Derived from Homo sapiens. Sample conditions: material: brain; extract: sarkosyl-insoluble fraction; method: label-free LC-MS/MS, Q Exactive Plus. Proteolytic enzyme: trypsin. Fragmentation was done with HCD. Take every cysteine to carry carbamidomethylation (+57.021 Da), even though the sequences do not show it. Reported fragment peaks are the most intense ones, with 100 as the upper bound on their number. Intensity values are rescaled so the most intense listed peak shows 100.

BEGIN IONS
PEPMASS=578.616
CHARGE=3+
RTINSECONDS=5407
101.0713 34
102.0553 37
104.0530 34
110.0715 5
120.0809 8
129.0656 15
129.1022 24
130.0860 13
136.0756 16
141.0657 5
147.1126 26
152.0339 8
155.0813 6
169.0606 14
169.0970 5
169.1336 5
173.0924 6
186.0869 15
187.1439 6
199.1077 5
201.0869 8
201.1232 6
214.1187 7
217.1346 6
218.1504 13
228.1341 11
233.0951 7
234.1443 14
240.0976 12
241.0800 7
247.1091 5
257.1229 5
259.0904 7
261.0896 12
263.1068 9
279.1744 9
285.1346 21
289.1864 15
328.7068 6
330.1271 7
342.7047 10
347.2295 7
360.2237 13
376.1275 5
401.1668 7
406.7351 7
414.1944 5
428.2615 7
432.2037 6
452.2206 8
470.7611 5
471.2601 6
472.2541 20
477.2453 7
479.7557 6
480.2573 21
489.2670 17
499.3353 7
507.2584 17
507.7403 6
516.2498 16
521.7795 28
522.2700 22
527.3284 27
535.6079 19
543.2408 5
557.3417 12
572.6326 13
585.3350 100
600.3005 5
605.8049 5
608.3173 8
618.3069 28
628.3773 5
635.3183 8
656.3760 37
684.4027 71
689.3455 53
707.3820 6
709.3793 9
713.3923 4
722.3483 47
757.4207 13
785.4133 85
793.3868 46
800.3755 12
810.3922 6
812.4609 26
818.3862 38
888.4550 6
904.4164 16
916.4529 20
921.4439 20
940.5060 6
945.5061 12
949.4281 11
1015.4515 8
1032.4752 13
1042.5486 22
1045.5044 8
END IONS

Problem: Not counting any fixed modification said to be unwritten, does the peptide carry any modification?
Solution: Negative.

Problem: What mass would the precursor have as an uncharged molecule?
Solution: Applying (m/z − 1.00728) × 3 yields 1732.826 Da.

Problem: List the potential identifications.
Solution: LRSAVEEMEAEEAAAK [99%]

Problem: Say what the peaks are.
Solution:
mz,ion
102.0553,imm(E)
104.0530,imm(M)
129.1022,y1-H2O
130.0860,y1-NH3
147.1126,y1
201.1232,y2-NH3
214.1187,internal-AAA
218.1504,y2
289.1864,y3
330.1271,internal-EAE
360.2237,y4
401.1668,internal-AEEA
428.2615,b4
471.2601,y5-H2O
489.2670,y5
499.3353,a5
527.3284,b5
600.3005,y6-H2O
618.3069,y6
628.3773,a6
656.3760,b6
689.3455,y7
757.4207,a7
785.4133,b7
800.3755,y8-H2O
818.3862,y8
888.4550,a8
916.4529,b8
949.4281,y9
1045.5044,b9